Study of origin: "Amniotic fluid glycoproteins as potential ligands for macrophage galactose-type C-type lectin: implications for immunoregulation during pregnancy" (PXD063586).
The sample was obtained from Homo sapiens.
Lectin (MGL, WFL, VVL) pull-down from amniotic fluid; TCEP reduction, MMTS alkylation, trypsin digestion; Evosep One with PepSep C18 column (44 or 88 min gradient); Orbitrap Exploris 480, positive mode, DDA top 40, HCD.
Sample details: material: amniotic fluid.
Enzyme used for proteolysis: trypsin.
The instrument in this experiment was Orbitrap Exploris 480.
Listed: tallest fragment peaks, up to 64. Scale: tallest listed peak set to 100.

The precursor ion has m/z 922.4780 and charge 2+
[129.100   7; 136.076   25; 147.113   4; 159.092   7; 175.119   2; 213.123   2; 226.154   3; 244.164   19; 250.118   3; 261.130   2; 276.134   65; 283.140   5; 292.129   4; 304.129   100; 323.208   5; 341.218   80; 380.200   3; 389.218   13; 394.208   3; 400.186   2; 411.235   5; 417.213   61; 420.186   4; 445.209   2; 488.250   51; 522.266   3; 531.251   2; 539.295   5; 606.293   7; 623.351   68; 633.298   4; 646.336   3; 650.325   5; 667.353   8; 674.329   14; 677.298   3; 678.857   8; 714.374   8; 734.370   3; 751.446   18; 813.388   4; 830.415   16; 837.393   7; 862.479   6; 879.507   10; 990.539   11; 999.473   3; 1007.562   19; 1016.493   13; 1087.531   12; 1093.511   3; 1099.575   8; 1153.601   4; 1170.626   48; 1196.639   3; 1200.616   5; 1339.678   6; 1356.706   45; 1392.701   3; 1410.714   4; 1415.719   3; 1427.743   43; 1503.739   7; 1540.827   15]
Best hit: [Delta:H(2)C(2)]-NYLAWYQQKPGQPPK, fairly high
Modified residues: an acetaldehyde adduct on the N-terminus | Calculated mass: 1842.9417 Da | Error: -0.1 ppm | Explained intensity: 85% | Cleavages seen: 11 of 14 | Source protein: Immunoglobulin kappa variable 4-1 (IGKV4-1, P06312) | Protein positions: 57-71 | Organism: Homo sapiens | Order not fixed by the main ion series: N1-Y2, P10-Q12
Fragment assignments: y1 at 147.113; y2 at 244.164; y3 at 341.218; y6 at 623.351; y7 at 751.446; y8 at 879.507; y9 at 1007.562; y10 at 1170.626; y11 at 1356.706; y11^2+ at 678.857; y12 at 1427.743; y12^2+ at 714.374; y13 at 1540.827; b2 at 304.129; b3 at 417.213; b4 at 488.250; b5 at 674.329; b6 at 837.393; b8 at 1093.511; b12 at 1503.739; y2-H2O at 226.154; y3-H2O at 323.208; y8-NH3 at 862.479; y9-NH3 at 990.539; y10-NH3 at 1153.601; y11-NH3 at 1339.678; y12-NH3 at 1410.714; b3-NH3 at 400.186; a2 at 276.134; a3 at 389.218; a5 at 646.336; PGQ internal at 283.140; YQ internal at 292.129; QKPG internal at 411.235; YQQ internal at 420.186; immonium Y at 136.076; immonium W at 159.092